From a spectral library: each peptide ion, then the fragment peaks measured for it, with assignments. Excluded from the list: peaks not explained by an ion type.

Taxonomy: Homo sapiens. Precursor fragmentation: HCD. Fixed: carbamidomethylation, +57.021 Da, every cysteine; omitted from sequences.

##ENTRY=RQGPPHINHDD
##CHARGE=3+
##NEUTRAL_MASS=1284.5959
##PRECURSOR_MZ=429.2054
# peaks
110.0716 66.2 Imm-H
134.0449 14.3 y1
220.1240 32.7 b4(2+)
249.0716 23.3 y2
268.6504 8.6 b5(2+)
337.1795 20.3 b6(2+)
342.1882 100.0 b3
386.1301 15.0 y3
393.7210 8.0 b7(2+)
423.2015 25.1 p-18(3+)
423.5288 23.5 p-17(3+)
439.2405 13.9 b4
450.7427 34.9 b8(2+)
500.1726 14.4 y4
519.2716 16.7 b9(2+)
613.2574 30.7 y5
673.3525 10.3 b6
750.3160 16.4 y6
847.3680 10.1 y7
900.4792 12.1 b8
P(correct): 0.99

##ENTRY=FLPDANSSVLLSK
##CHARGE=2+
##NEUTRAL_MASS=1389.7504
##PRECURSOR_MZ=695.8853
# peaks
120.0811 37.3 Imm-F
129.1024 21.4 y1-18
130.0863 5.1 y1-17
147.1128 14.5 y1
185.0929 5.1 internal PD-28
213.0866 23.4 internal PD
233.1647 42.7 a2
234.1446 13.6 y2
261.1602 11.0 b2
284.1246 10.3 internal PDA
347.2294 4.9 y3
460.3134 5.1 y4
556.7998 9.7 y11-18(2+)
565.8066 100.0 y11(2+)
733.4476 8.5 y7
847.4907 5.5 y8
1033.5479 17.8 y10
1130.6064 37.1 y11
P(correct): 0.99

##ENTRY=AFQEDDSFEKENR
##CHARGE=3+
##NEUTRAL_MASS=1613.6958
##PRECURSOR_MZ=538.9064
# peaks
120.0811 76.3 Imm-F
175.1194 5.3 y1
191.1181 78.6 a2
219.1130 17.6 b2
276.1346 6.5 internal FQ
289.1618 18.4 y2
418.2042 17.3 y3
455.2250 26.1 y7(2+)
512.7401 15.1 y8(2+)
546.3007 18.7 y4
570.2529 27.8 y9(2+)
625.7689 20.4 y10-18(2+)
634.7739 50.0 y10(2+)
675.3433 17.4 y5
689.7983 43.9 y11-18(2+)
690.2919 100.0 y11-17(2+)
698.8030 29.8 y11(2+)
822.4071 8.6 y6
909.4420 12.4 y7
1024.4740 9.3 y8
1139.4950 9.6 y9
P(correct): 0.99